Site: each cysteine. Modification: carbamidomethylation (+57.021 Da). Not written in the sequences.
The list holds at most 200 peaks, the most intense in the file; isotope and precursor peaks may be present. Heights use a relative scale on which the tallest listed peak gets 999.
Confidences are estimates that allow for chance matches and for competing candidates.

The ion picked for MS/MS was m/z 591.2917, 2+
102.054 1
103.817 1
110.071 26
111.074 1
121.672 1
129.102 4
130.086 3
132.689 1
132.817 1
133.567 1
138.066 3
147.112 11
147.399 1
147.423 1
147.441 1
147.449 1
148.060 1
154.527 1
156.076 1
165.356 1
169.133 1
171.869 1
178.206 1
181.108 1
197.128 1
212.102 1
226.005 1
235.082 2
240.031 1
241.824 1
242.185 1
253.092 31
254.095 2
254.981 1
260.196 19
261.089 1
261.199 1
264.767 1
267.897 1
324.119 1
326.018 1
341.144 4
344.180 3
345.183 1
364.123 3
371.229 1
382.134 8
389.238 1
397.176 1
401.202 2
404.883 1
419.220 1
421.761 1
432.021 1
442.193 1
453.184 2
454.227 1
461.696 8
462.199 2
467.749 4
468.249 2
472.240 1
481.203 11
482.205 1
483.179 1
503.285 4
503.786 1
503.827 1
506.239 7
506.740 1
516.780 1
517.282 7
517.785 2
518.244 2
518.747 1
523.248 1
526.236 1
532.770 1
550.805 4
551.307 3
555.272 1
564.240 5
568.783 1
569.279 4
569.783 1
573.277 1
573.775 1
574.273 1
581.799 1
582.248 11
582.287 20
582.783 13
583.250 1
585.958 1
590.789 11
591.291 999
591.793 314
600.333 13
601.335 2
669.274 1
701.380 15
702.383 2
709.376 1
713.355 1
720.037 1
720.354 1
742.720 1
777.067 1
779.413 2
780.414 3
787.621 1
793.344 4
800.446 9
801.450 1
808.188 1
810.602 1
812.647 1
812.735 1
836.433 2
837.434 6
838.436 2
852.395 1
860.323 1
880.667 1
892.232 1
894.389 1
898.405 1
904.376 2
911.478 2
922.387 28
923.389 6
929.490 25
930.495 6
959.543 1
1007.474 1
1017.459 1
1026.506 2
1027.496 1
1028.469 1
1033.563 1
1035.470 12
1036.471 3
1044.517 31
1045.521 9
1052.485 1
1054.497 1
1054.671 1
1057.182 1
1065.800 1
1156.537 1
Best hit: HDEVTPNEIK (0.99)
PTMs: none
Calculated monoisotopic mass: 1180.5724 Da
Matched intensity: 93%
Bonds covered: 9 of 9
Order not fixed by the main ion series: none
Ions assigned: E immonium 102.054; H immonium 110.071; H immonium isotope 111.074; y1-18 129.102; y1-17 130.086; y1 147.112; internal PN 212.102; b2-18 235.082; y2-18 242.185; b2 253.092; b2 isotope 254.095; y2 260.196; y2 isotope 261.199; internal PNE 341.144; b3-18 364.123; y3-18 371.229; b3 382.134; y3 389.238; b7^2+ 397.176; internal TPNE 442.193; b8-17^2+ 453.184; internal PNEI 454.227; b8^2+ 461.696; b8^2+ isotope 462.199; b4 481.203; b4 isotope 482.205; y4 503.285; b9^2+ 518.244; b9^2+ isotope 518.747; b5-18 564.240; b5 582.248; prec-18^2+ 582.287; prec-18^2+ isotope 582.783; b5 isotope 583.250; prec^2+ 591.291; prec^2+ isotope 591.793; y5 600.333; y5 isotope 601.335; y6 701.380; y6 isotope 702.383; b7 793.344; y7 800.446; y7 isotope 801.450; a8 894.389; b8-18 904.376; y8-18 911.478; b8 922.387; b8 isotope 923.389; y8 929.490; y8 isotope 930.495; a9 1007.474; b9-18 1017.459; y9-18 1026.506; y9-17 1027.496; b9 1035.470; b9 isotope 1036.471; y9 1044.517; y9 isotope 1045.521

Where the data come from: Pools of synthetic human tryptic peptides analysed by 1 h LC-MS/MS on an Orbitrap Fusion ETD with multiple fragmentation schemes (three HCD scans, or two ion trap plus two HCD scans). Sample conditions: run type: standard. Precursor fragmentation: HCD. These are synthetic peptides, not a digest.